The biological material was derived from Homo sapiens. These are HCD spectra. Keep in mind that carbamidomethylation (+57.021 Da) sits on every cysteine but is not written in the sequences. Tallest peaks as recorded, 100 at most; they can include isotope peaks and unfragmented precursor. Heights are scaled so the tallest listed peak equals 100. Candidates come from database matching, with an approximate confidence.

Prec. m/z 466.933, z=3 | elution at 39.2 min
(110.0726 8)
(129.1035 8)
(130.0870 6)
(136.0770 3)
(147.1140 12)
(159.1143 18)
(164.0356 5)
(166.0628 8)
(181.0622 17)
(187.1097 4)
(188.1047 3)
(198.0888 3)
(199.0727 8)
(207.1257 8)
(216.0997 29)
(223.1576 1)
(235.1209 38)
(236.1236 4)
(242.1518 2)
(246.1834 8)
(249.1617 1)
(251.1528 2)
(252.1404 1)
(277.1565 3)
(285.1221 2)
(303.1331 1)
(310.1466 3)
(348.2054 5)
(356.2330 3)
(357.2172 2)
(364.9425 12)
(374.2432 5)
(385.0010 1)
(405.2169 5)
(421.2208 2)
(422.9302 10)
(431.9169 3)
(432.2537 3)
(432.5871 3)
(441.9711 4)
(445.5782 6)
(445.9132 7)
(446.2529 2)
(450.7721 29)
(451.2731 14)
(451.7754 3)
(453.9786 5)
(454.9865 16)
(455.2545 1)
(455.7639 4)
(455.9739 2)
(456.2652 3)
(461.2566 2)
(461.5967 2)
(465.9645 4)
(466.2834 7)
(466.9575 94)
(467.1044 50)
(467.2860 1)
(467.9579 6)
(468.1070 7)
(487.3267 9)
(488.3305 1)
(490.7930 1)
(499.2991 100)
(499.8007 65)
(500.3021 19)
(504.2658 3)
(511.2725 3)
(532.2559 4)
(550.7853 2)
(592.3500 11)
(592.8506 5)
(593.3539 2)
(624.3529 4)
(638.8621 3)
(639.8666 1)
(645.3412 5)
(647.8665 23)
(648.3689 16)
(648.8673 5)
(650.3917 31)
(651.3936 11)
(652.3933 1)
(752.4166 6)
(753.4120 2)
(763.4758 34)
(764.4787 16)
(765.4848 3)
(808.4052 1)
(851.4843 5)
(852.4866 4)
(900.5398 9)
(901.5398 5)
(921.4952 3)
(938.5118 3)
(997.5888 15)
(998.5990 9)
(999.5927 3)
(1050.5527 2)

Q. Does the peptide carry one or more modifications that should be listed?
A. No, none to report.

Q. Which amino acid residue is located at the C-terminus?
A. Lysine, i.e. K.

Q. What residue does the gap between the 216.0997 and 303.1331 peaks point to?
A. Here the gap is 87.0334, a match for serine (S) with its residue mass of 87.0320.

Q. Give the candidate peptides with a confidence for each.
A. SQSVPHIYIQVK - high, 99%

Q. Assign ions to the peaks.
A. 147.1140 y1 +K, 246.1834 y2 +V, 374.2432 y3 +Q, 487.3267 y4 +I, 650.3917 y5 +Y, 763.4758 y6 +I, 900.5398 y7 +H, 450.7721 y7^2, 997.5888 y8 +P, 499.2991 y8^2, 592.3500 y10^2 +SV, 216.0997 b2 +SQ, 303.1331 b3 +S, 129.1035 y1-18, 130.0870 y1-17, 356.2330 y3-18, 357.2172 y3-17, 647.8665 y11-17^2, 198.0888 b2-18, 199.0727 b2-17, 285.1221 b3-18, 310.1466 b6-17^2, 188.1047 a2, 461.2566 p-17^3, 159.1143 int(SV-28), 187.1097 int(SV), 207.1257 int(PH-28), 223.1576 int(HI-28), 235.1209 int(PH), 242.1518 int(IQ), 249.1617 int(IY-28), 251.1528 int(HI), 277.1565 int(IY), 348.2054 int(PHI), 405.2169 int(YIQ), 421.2208 int(SVPH), 511.2725 int(PHIY), 624.3529 int(PHIYI), 752.4166 int(PHIYIQ), 110.0726 imm. H, 136.0770 imm. Y, 236.1236 int(PH) isotope, 451.2731 y7^2 isotope, 451.7754 y7^2 2nd isotope, 488.3305 y4 isotope, 499.8007 y8^2 isotope, 500.3021 y8^2 2nd isotope, 592.8506 y10^2 isotope, 593.3539 y10^2 2nd isotope, 648.3689 y11-17^2 isotope, 648.8673 y11-17^2 2nd isotope, 651.3936 y5 isotope, 652.3933 y5 2nd isotope, 764.4787 y6 isotope, 765.4848 y6 2nd isotope, 901.5398 y7 isotope, 998.5990 y8 isotope

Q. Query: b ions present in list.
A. b2 and b3.

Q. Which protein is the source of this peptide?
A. Exocyst complex component 6 (EXOC6, Q8TAG9), residues 482 to 493.

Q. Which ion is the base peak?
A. mz=499.2991; ion=y8^2; description=the last 8 residues (PHIYIQVK), charge 2+